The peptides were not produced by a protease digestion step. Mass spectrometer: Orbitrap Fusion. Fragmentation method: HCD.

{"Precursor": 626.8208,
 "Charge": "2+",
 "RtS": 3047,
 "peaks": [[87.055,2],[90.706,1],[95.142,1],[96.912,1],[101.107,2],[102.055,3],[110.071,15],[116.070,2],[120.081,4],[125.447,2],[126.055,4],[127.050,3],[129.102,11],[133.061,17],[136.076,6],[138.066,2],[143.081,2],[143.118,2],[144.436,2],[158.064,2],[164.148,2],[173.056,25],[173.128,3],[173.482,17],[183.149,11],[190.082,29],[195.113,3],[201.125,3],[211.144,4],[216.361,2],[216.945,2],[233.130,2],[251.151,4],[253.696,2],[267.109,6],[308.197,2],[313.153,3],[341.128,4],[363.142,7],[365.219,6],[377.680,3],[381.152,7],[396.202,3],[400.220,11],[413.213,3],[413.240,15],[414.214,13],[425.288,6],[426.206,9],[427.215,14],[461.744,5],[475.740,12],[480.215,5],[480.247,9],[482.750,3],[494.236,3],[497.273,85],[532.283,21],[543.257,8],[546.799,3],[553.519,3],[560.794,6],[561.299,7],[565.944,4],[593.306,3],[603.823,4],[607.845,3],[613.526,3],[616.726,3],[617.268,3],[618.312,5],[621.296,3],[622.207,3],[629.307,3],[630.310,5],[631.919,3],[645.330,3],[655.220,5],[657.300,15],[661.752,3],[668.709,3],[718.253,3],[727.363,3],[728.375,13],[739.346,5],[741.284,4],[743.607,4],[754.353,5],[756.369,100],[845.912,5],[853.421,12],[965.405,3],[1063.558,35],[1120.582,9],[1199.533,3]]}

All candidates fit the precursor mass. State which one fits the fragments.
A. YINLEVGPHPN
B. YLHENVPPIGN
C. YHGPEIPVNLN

B fits best. Matched b and y ions by option: 3 for A, 15 for B and 3 for C.

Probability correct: 0.99
Identified fragments: 756.369 (b6), 497.273 (y5), 1063.558 (b9), 190.082 (y2), 173.056 (y2-NH3), 532.283 (b9^2), 133.061 (y1), 657.300 (b5), 110.071 (Imm-H), 427.215 (b7^2), 728.375 (a6), 414.214 (b3), 853.421 (b7), 475.740 (b8^2), 183.149 (int PI-CO), 400.220 (y4), 1120.582 (b10), 480.247 (y5-NH3), 543.257 (b4), 381.152 (int HEN), 561.299 (b10^2 M+1), 363.142 (int HEN-H2O), 560.794 (b10^2), 136.076 (Imm-Y), 267.109 (int HE), 365.219 (int PPIG), 618.312 (p-NH3^2), 739.346 (b6-NH3), 211.144 (int PI), 251.151 (int LH), 396.202 (b3-H2O), 629.307 (a5), 195.113 (int PP), 494.236 (int LHEN), 102.055 (Imm-E), 308.197 (int PPI), 87.055 (Imm-N)